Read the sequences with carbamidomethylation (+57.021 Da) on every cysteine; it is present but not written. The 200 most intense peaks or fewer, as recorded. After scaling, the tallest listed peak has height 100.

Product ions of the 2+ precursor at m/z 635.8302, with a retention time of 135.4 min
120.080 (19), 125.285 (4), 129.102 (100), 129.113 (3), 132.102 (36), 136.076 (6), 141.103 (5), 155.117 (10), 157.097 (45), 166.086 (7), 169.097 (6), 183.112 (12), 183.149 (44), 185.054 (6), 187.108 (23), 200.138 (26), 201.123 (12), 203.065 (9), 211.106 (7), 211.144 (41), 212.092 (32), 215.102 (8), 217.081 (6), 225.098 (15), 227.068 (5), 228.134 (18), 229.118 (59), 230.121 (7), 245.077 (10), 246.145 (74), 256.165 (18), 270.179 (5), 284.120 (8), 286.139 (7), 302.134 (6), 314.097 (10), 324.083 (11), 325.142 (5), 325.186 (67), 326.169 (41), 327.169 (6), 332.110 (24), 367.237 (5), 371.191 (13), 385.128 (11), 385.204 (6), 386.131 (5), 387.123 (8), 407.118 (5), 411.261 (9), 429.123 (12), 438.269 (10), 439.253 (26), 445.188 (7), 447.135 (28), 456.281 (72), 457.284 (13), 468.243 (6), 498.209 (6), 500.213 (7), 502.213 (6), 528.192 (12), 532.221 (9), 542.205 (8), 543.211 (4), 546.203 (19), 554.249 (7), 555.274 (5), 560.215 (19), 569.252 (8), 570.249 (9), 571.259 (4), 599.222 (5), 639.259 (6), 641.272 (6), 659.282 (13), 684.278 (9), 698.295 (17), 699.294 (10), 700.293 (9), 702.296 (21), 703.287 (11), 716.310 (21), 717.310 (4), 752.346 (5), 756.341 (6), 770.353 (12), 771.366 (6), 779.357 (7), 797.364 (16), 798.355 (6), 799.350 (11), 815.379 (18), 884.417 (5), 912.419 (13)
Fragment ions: a2 (129.102), y1 (132.102), b2 (157.097), y2-18 (228.134), y2-17 (229.118), y2-17+i (230.121), y2 (246.145), b3 (256.165), internal VDS (302.134), internal DSE-18 (314.097), internal PLN (325.186), internal DLP (326.169), internal DLP+i (327.169), internal DSE (332.110), b4 (371.191), y4-18 (438.269), y4-17 (439.253), internal DSED (447.135), y4 (456.281), y4+i (457.284), b6-18 (569.252), b7-18 (684.278), b7 (702.296), b8-18 (797.364), b8 (815.379), b9 (912.419)
Proposed peptide: GVVDSEDLPLNI, 99%
Theoretical neutral mass: 1269.6452 Da
Precursor neutral mass: 1269.646 Da
Peptide ends: one end was not made by the enzyme
Order not shown by the fragments: G1-V2, S5-D7

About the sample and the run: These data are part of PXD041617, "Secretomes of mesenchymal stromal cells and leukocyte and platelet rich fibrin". Source species: Homo sapiens. Recorded for this sample: material: L-PRF conditioned medium; extract: conditioned medium, 3 kDa ultrafiltration. The peptides come from proteins digested with trypsin. Instrument used: LTQ Orbitrap Elite. Fragmentation used: HCD.